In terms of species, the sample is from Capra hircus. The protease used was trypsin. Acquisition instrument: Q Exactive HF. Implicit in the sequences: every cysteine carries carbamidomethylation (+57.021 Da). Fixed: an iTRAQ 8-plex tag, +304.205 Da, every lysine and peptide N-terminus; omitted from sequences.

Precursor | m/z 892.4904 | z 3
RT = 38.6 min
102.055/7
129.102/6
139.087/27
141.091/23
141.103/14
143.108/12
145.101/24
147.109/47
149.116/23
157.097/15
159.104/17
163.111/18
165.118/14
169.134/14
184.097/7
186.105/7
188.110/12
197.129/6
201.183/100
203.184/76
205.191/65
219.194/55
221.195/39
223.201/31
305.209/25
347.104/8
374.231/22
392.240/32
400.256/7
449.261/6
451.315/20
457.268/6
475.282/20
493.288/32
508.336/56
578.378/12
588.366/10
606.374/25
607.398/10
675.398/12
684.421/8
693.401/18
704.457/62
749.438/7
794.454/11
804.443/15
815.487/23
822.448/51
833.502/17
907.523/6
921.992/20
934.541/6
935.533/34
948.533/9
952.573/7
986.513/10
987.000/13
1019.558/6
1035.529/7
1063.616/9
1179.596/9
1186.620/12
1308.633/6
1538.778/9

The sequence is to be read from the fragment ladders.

A neutral mass of 2674.449 Da follows from the precursor at m/z 892.4904 with charge 3+.

The y series is read from the C-terminus and starts from water plus a proton (19.018):
y1 451.315: +432.297 = K(+304.21)
y2 508.336: +57.021 = G
y3 607.398: +99.062 = V
y4 704.457: +97.059 = P
y5 833.502: +129.045 = E
y6 948.533: +115.031 = D
y7 1019.558: +71.025 = A
y8 1179.596: +160.038 = C(+57.02)
y9 1308.633: +129.037 = E
Gap from the last y ion to MH+: 1366.82 = a gap of unknown composition

From the N-terminus, the b series, with one proton (1.007) as its origin:
b1 392.240: +391.233 = S with the terminal +304.21
b2 493.288: +101.048 = T
b3 606.374: +113.086 = L/I
b4 693.401: +87.027 = S
b5 822.448: +129.047 = E
b6 935.533: +113.085 = L/I

Joining the ladders at b 935.533 and y 1308.633: 432.30 = K(+304.21)

Match = STISEIKECADEPVGK, mass (calc.) = 2674.462 Da. The ladders do not distinguish L from I.

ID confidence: secure, 99%
Annotation: y4 (704.457); y2 (508.336); b5 (822.448); b6 (935.533); b1 (392.240); b2 (493.288); whole tag (305.209); b3 (606.374); y5-H2O (815.487); b11²⁺ (921.992); y1 (451.315); b2-H2O (475.282); b4 (693.401); y5 (833.502); b5-H2O (804.443); a3 (578.378); b4-H2O (675.398); a5 (794.454); y3 (607.398); b3-H2O (588.366); b12²⁺ (986.513); y6 (948.533); y8 (1179.596); b7²⁺ (684.421); immonium E (102.055); y7 (1019.558); y9 (1308.633)